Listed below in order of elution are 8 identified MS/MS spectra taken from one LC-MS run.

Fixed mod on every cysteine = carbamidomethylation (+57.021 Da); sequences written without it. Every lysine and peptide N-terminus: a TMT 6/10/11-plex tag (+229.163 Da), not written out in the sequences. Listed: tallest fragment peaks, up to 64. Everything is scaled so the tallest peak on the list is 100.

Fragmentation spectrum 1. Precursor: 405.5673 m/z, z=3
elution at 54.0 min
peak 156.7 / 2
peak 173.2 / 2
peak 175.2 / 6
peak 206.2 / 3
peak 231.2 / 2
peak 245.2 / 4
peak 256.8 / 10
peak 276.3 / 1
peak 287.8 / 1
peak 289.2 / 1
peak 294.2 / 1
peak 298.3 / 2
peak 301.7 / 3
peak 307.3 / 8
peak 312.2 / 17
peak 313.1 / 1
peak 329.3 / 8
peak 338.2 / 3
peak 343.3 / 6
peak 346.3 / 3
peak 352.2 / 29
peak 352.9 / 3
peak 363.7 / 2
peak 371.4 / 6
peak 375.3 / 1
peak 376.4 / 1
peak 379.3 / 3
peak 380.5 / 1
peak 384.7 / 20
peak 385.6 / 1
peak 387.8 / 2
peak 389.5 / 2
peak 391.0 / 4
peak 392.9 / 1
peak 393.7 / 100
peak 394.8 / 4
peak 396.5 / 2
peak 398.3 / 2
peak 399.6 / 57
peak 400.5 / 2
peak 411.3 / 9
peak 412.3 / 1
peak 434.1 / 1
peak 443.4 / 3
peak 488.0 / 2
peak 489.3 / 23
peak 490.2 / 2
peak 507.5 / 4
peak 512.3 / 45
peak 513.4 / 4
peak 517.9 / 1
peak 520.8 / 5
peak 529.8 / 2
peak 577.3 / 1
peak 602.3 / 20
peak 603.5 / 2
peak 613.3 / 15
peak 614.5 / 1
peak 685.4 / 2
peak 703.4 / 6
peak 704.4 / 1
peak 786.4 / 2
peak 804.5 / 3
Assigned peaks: 175.2 is y(1) | 312.2 is y(2) | 411.3 is y(3) | 206.2 is y(3)^2+ | 512.3 is y(4) | 256.8 is y(4)^2+ | 613.3 is y(5) | 307.3 is y(5)^2+ | 329.3 is b(1) | 489.3 is b(2) | 602.3 is b(3) | 703.4 is b(4) | 352.2 is b(4)^2+ | 804.5 is b(5) | 520.8 is b(7)^2+ | 685.4 is b(4)-18 | 343.3 is b(4)-18^2+ | 393.7 is b(5)-18^2+ | 443.4 is b(6)-18^2+ | 399.6 is precursor-18^3+ | 412.3 is y(3) isotope | 490.2 is b(2) isotope | 513.4 is y(4) isotope | 603.5 is b(3) isotope | 614.5 is y(5) isotope | 704.4 is b(4) isotope
Likeliest peptide: VCLTTVHR (firm)
Bond coverage: 7 of 7
Measured neutral mass: 1213.680 Da

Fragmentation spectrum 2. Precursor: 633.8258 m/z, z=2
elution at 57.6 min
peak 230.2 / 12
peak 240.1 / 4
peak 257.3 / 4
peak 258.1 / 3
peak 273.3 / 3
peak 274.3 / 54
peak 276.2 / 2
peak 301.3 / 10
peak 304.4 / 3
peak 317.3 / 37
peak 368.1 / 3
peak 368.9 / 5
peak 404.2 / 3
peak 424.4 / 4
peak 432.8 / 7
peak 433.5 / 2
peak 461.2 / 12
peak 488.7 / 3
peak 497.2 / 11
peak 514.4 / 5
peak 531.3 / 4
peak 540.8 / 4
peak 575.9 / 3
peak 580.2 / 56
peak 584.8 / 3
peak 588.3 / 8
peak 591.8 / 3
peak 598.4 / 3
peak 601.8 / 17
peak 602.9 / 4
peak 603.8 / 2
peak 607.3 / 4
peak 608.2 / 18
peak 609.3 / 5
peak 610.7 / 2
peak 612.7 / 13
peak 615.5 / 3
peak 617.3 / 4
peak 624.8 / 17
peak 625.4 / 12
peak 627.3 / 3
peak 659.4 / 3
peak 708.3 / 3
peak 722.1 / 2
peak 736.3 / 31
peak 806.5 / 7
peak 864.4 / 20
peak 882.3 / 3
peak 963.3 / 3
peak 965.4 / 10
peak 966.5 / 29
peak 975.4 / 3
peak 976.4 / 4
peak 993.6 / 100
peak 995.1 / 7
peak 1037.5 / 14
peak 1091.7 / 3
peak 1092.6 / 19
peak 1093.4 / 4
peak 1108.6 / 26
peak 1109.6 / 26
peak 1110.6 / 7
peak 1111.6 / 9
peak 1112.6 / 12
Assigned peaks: 274.3 is y(2) | 531.3 is y(4) | 659.4 is y(5) | 806.5 is y(6) | 966.5 is y(7) | 301.3 is b(1) | 461.2 is b(2) | 608.2 is b(3) | 736.3 is b(4) | 864.4 is b(5) | 993.6 is b(6) | 1092.6 is b(7) | 975.4 is b(6)-18 | 976.4 is b(6)-17 | 273.3 is a(1) | 580.2 is a(3) | 965.4 is a(6) | 624.8 is precursor-18^2+ | 609.3 is b(3) isotope
Likeliest peptide: ACFQQEVR (firm)
Bond coverage: 7 of 7
Measured neutral mass: 1265.637 Da

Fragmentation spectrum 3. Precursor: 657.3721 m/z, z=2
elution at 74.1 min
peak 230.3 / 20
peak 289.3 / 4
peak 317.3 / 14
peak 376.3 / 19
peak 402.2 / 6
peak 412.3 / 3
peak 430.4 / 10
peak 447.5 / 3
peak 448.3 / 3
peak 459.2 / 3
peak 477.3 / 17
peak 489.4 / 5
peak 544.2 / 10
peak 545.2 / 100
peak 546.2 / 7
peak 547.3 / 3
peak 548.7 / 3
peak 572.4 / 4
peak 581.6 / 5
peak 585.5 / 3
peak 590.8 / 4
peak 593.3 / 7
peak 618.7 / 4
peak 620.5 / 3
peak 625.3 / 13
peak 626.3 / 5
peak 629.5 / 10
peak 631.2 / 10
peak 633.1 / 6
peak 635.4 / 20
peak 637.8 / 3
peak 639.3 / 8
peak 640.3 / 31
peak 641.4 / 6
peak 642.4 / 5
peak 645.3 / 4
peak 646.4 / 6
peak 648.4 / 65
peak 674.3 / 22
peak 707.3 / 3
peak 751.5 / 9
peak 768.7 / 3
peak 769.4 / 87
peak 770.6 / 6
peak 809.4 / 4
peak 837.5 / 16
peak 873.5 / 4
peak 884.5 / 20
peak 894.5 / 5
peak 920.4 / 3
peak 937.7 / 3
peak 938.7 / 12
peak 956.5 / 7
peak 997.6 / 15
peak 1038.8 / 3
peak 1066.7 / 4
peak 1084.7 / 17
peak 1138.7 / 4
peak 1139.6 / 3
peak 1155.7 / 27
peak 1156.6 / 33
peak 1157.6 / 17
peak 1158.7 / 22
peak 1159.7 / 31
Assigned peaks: 376.3 is y(1) | 477.3 is y(2) | 640.3 is y(3) | 769.4 is y(4) | 884.5 is y(5) | 997.6 is y(6) | 317.3 is b(1) | 430.4 is b(2) | 545.2 is b(3) | 674.3 is b(4) | 837.5 is b(5) | 938.7 is b(6) | 751.5 is y(4)-18 | 412.3 is b(2)-18 | 920.4 is b(6)-18 | 289.3 is a(1) | 402.2 is a(2) | 646.4 is a(4) | 648.4 is precursor-18^2+ | 546.2 is b(3) isotope | 641.4 is y(3) isotope | 770.6 is y(4) isotope
Likeliest peptide: SLDEYTK (firm)
Bond coverage: 6 of 6
Measured neutral mass: 1312.730 Da

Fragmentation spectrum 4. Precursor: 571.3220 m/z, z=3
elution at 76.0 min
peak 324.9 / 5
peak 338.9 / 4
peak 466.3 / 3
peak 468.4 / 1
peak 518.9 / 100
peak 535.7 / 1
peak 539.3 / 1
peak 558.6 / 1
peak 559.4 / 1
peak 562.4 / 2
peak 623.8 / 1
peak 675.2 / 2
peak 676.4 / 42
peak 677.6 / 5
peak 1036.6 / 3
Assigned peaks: 468.4 is y(4) | 1036.6 is y(9) | 518.9 is y(9)^2+ | 466.3 is b(2) | 676.4 is b(4) | 338.9 is b(4)^2+ | 677.6 is b(4) isotope
Likeliest peptide: VHPLPPDCVPPVR (good)
Bond coverage: 3 of 12
Measured neutral mass: 1710.944 Da

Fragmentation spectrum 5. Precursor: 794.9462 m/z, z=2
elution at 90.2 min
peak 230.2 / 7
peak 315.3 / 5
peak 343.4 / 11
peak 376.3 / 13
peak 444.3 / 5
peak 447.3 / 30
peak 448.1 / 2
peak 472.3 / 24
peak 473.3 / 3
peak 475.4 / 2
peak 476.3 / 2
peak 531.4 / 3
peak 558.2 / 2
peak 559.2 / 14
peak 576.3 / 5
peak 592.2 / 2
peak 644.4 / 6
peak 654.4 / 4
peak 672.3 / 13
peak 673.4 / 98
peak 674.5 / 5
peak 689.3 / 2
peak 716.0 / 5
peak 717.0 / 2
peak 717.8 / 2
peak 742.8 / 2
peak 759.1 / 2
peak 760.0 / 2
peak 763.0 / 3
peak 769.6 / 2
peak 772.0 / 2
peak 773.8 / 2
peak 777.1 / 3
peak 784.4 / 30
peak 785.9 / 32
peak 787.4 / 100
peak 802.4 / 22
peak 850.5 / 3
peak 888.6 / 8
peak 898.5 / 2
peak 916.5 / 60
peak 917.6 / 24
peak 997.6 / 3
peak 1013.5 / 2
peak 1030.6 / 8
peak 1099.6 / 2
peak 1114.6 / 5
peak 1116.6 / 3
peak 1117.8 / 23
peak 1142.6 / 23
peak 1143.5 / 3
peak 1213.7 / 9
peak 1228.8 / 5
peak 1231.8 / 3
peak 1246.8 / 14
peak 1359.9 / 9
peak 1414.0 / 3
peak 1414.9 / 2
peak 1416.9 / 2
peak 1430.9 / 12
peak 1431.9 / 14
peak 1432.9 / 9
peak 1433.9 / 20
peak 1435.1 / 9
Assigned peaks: 376.3 is y(1) | 447.3 is y(2) | 576.3 is y(3) | 673.4 is y(4) | 802.4 is y(5) | 1030.6 is y(7) | 1117.8 is y(8) | 1246.8 is y(9) | 343.4 is b(1) | 472.3 is b(2) | 672.3 is b(4) | 787.4 is b(5) | 916.5 is b(6) | 1142.6 is b(8) | 1213.7 is b(9) | 1099.6 is y(8)-18 | 1228.8 is y(9)-18 | 654.4 is b(4)-18 | 898.5 is b(6)-18 | 315.3 is a(1) | 444.3 is a(2) | 531.4 is a(3) | 644.4 is a(4) | 888.6 is a(6) | 1114.6 is a(8) | 785.9 is precursor-18^2+ | 448.1 is y(2) isotope | 473.3 is b(2) isotope | 674.5 is y(4) isotope | 1143.5 is b(8) isotope
Likeliest peptide: LESLDEPEAK (firm)
Bond coverage: 9 of 9
Measured neutral mass: 1587.878 Da

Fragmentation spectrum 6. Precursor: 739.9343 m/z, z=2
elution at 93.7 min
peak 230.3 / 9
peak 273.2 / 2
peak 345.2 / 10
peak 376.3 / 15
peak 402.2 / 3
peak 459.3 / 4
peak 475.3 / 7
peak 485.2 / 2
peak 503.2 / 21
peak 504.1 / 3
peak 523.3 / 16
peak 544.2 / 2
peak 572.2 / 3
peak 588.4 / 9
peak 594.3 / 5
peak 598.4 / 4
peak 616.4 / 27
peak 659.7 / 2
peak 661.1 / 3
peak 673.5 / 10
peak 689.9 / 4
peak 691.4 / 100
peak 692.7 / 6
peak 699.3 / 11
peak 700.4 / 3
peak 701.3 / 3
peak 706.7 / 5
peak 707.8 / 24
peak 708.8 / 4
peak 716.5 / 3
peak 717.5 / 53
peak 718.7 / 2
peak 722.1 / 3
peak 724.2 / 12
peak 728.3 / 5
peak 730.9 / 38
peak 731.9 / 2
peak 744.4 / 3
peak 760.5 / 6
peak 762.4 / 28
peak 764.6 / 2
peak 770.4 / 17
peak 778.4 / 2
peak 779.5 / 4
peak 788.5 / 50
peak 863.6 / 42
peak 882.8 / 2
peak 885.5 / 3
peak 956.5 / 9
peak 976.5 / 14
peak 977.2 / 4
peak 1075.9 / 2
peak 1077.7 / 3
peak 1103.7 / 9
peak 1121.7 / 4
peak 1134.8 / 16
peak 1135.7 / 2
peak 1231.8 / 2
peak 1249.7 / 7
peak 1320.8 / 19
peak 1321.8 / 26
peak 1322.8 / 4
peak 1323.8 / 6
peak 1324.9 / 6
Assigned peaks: 376.3 is y(1) | 523.3 is y(2) | 594.3 is y(3) | 691.4 is y(4) | 762.4 is y(5) | 863.6 is y(6) | 976.5 is y(7) | 1077.7 is y(8) | 1134.8 is y(9) | 345.2 is b(1) | 402.2 is b(2) | 503.2 is b(3) | 616.4 is b(4) | 717.5 is b(5) | 788.5 is b(6) | 885.5 is b(7) | 956.5 is b(8) | 1103.7 is b(9) | 673.5 is y(4)-18 | 485.2 is b(3)-18 | 598.4 is b(4)-18 | 699.3 is b(5)-18 | 770.4 is b(6)-18 | 475.3 is a(3) | 588.4 is a(4) | 760.5 is a(6) | 730.9 is precursor-18^2+ | 504.1 is b(3) isotope | 700.4 is b(5)-18 isotope | 718.7 is b(5) isotope | 1135.7 is y(9) isotope
Likeliest peptide: DGTITAPAFK (firm)
Bond coverage: 9 of 9
Measured neutral mass: 1477.854 Da

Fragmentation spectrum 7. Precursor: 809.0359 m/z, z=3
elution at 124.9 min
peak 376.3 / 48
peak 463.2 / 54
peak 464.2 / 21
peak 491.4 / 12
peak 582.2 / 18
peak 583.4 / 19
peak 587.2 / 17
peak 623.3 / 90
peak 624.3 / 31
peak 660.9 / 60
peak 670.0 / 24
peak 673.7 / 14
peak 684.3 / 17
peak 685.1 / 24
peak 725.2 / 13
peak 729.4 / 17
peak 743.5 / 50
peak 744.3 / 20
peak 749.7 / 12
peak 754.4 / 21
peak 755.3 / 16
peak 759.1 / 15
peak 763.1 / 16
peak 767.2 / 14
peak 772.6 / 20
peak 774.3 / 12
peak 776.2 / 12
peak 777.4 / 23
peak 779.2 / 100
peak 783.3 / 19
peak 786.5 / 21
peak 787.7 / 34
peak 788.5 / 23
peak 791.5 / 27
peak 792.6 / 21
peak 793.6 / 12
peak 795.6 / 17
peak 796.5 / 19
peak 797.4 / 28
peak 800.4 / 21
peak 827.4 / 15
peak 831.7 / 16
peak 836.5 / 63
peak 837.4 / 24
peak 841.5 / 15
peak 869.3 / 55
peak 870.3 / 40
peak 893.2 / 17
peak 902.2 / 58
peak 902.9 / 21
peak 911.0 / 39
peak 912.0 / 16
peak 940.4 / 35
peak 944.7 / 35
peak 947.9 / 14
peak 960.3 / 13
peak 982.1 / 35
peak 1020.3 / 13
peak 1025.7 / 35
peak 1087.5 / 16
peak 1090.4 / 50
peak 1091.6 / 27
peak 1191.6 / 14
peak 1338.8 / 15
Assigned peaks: 376.3 is y(1) | 463.2 is y(2) | 623.3 is y(3) | 754.4 is y(4) | 869.3 is y(5) | 940.4 is y(6) | 1087.5 is y(7) | 749.7 is y(10)^2+ | 783.3 is b(4) | 1090.4 is b(7) | 1191.6 is b(8) | 670.0 is b(9)^2+ | 743.5 is b(10)^2+ | 779.2 is b(11)^2+ | 836.5 is b(12)^2+ | 902.2 is b(13)^2+ | 982.1 is b(14)^2+ | 1025.7 is b(15)^2+ | 587.2 is b(8)-18^2+ | 660.9 is b(9)-18^2+ | 827.4 is b(12)-18^2+ | 464.2 is y(2) isotope | 624.3 is y(3) isotope
Likeliest peptide: QYDFSGYTM(+15.99)FADMCSK (firm)
Bond coverage: 11 of 15
Measured neutral mass: 2424.086 Da

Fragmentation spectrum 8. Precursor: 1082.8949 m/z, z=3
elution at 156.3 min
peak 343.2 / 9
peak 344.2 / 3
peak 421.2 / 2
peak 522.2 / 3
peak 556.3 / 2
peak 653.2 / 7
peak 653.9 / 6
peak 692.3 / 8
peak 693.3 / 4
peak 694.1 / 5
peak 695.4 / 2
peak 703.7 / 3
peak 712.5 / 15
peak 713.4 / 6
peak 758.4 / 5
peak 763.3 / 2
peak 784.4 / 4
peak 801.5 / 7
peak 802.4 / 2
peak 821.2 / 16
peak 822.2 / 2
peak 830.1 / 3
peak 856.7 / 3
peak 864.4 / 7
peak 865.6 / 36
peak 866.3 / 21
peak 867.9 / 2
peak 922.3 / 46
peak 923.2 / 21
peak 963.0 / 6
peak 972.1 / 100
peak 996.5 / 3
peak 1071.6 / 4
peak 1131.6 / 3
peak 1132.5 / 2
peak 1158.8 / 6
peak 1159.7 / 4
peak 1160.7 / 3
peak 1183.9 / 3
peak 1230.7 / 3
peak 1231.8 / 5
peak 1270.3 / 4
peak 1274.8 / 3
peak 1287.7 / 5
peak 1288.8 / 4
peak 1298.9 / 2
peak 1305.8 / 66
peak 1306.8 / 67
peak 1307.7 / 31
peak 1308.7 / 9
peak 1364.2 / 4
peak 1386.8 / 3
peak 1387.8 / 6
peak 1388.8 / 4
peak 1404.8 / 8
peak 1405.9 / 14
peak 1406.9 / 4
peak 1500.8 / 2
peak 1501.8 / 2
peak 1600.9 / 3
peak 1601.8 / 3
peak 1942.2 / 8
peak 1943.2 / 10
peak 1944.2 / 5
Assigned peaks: 421.2 is y(3) | 522.2 is y(4) | 692.3 is y(6) | 763.3 is y(7) | 864.4 is y(8) | 1305.8 is y(13) | 343.2 is b(1) | 712.5 is b(5) | 1158.8 is b(8) | 1386.8 is b(10) | 865.6 is b(14)^2+ | 922.3 is b(15)^2+ | 1942.2 is b(16) | 1306.8 is b(24)^2+ | 1287.7 is y(13)-18 | 1387.8 is y(14)-17 | 695.4 is b(5)-17 | 821.2 is b(13)-18^2+ | 856.7 is b(14)-18^2+ | 693.3 is y(6) isotope | 713.4 is b(5) isotope | 1159.7 is b(8) isotope | 1388.8 is y(14)-17 isotope | 1943.2 is b(16) isotope
Likeliest peptide: LPGSQPWYDLQSGALVPSGTVTAGLTMDR (good)
Bond coverage: 13 of 28
Measured neutral mass: 3245.663 Da

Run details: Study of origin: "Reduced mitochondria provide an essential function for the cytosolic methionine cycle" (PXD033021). Organism: Paratrimastix pyriformis. Proteins were digested with trypsin. The measurements used Orbitrap Fusion as the mass spectrometer and CID for fragmentation. Fragment tolerance: 0.5 m/z.